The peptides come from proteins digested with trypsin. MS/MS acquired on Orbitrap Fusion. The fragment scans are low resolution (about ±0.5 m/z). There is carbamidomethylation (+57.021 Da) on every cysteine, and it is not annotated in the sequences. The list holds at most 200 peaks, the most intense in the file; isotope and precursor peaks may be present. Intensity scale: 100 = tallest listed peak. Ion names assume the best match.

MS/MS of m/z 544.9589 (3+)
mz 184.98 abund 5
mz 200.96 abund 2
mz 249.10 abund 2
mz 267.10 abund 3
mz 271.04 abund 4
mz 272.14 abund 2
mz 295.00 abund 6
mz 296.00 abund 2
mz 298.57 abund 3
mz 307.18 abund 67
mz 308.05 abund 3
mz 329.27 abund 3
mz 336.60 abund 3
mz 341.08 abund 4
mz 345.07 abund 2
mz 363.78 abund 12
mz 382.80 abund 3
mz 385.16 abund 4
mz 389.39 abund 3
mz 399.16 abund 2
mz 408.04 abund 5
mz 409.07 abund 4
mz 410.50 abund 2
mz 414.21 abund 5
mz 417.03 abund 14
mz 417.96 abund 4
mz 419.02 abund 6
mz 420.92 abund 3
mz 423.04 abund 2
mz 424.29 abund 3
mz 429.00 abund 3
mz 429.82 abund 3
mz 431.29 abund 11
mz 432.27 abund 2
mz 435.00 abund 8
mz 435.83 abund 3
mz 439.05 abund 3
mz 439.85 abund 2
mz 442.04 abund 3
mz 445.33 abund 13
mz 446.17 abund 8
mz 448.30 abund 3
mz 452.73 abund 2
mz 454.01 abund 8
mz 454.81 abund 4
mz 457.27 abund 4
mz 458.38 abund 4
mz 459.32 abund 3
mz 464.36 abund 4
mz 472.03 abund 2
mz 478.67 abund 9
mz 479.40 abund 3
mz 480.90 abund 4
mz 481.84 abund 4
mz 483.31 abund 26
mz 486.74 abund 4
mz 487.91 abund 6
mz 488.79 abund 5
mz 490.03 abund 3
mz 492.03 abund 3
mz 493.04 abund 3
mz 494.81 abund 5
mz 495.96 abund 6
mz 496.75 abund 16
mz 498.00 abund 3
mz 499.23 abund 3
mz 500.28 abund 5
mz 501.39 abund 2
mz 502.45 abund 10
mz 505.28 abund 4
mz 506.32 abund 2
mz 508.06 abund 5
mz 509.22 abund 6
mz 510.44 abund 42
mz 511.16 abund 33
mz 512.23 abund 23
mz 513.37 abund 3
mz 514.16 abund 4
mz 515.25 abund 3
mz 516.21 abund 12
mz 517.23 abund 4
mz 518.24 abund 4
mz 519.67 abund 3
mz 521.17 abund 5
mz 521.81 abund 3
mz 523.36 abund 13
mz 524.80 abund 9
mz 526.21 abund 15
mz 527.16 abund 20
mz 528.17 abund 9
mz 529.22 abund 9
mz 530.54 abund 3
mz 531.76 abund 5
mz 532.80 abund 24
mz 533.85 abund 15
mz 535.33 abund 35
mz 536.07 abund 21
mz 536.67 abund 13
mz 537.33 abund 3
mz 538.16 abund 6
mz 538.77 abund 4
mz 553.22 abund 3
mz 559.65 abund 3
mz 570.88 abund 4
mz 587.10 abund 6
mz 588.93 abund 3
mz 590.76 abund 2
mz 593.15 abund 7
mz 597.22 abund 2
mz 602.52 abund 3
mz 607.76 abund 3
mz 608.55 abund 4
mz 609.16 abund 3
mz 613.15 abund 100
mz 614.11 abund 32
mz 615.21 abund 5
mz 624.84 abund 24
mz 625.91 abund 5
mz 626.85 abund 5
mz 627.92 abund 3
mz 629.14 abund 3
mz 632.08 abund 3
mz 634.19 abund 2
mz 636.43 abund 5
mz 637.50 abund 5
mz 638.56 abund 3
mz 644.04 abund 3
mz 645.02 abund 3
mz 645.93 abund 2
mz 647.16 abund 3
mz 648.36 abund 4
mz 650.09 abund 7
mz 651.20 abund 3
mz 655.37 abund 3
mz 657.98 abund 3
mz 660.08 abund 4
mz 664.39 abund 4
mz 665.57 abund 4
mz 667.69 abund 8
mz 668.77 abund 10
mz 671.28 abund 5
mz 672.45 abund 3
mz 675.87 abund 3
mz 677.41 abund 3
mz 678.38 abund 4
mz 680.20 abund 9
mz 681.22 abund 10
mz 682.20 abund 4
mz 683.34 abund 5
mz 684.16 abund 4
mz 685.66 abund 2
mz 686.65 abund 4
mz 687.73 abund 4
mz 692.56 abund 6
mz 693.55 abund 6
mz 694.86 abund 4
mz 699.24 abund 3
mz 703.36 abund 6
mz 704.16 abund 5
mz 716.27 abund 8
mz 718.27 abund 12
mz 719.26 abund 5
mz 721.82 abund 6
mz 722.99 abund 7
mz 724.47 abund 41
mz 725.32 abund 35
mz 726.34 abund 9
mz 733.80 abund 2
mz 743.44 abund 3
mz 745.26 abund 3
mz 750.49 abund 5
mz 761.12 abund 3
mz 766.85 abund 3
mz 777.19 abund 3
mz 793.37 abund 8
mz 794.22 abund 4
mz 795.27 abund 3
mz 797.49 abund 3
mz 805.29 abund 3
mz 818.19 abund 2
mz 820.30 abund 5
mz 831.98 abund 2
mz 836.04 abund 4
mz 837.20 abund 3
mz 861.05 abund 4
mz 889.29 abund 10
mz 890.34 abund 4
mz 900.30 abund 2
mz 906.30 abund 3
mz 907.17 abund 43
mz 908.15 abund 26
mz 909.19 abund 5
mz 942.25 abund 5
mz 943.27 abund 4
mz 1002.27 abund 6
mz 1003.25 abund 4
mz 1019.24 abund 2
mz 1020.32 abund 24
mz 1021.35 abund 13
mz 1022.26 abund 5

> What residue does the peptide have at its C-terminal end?
R, that is, arginine.

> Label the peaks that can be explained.
417.03 y3 +QNR; 516.21 y4 +V; 613.15 y5 +P; 307.18 y5^2; 363.78 y6^2 +I; 478.67 y8^2 +TE; 624.84 y10^2 +EY; 668.77 y11^2 +S; 724.47 y12^2 +L; 184.98 b2 +AI; 514.16 b5 +LSE; 907.17 b8 +YTE; 1020.32 b9 +I; 510.44 b9^2; 889.29 b8-H2O; 445.33 b8-H2O^2; 417.96 y3 isotope; 517.23 y4 isotope; 614.11 y5 isotope; 890.34 b8-H2O isotope; 908.15 b8 isotope; 1021.35 b9 isotope

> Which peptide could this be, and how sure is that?
AILSEYTEIPVQNR [near certain]